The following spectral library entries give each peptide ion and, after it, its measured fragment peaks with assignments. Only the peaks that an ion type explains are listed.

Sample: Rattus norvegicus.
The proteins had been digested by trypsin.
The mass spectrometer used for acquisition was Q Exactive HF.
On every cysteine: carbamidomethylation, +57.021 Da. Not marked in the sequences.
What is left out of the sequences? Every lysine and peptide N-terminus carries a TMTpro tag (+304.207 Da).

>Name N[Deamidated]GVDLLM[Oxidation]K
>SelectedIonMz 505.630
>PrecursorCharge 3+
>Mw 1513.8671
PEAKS
- 305.21 = 7 cleaved tag
- 392.25 = 2 a1
- 420.24 = 15 b1
- 451.32 = 29 y1
- 477.26 = 14 b2
- 534.36 = 44 y2-CH4SO
- 548.34 = 3 a3
- 576.33 = 11 b3
- 598.36 = 30 y2
- 647.44 = 11 y3-CH4SO
- 691.36 = 100 b4
- 711.44 = 7 y3
- 776.45 = 5 a5
- 804.44 = 38 b5
- 889.53 = 1 a6
- 917.52 = 4 b6
Match probability: 99%

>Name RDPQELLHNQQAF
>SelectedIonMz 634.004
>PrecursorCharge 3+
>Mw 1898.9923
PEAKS
- 110.07 = 50 imm. H
- 120.08 = 7 imm. F
- 166.09 = 8 y1
- 243.11 = 4 int(NQ)
- 252.11 = 5 int(HN)
- 347.17 = 3 y3-H2O
- 559.32 = 5 b2-NH3
- 576.34 = 23 b2
- 902.50 = 4 a5
- 930.50 = 22 b5
- 1015.59 = 7 a6
- 1043.58 = 37 b6
- 1128.67 = 23 a7
- 1156.66 = 100 b7
- 1265.73 = 18 a8
- 1293.72 = 56 b8
- 1379.78 = 7 a9
- 1389.76 = 3 b9-H2O
- 1407.77 = 69 b9
- 1507.83 = 12 a10
- 1518.80 = 17 b10-NH3
- 1535.82 = 48 b10
- 1635.89 = 4 a11
- 1646.85 = 10 b11-NH3
- 1663.88 = 12 b11
- 1717.89 = 3 b12-NH3
Match probability: 99%

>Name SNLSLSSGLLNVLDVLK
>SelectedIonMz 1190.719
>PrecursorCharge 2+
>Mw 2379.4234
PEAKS
- 305.21 = 9 cleaved tag
- 392.25 = 8 b1
- 451.32 = 43 y1
- 506.29 = 12 b2
- 564.40 = 29 y2
- 591.38 = 7 a3
- 619.37 = 17 b3
- 663.47 = 25 y3
- 706.41 = 24 b4
- 778.50 = 21 y4
- 801.48 = 8 b5-H2O
- 819.49 = 23 b5
- 891.58 = 21 y5
- 906.52 = 18 b6
- 975.54 = 7 b7-H2O
- 990.65 = 8 y6
- 993.55 = 8 b7
- 1032.56 = 9 b8-H2O
- 1050.57 = 18 b8
- 1104.69 = 15 y7
- 1163.66 = 28 b9
- 1217.78 = 10 y8
- 1276.74 = 20 b10
- 1387.88 = 7 y10
- 1390.78 = 18 b11
- 1474.92 = 7 y11
- 1489.85 = 21 b12
- 1561.95 = 11 y12
- 1602.94 = 8 b13
- 1717.96 = 15 b14
- 2380.43 = 100 precursor
Match probability: 99%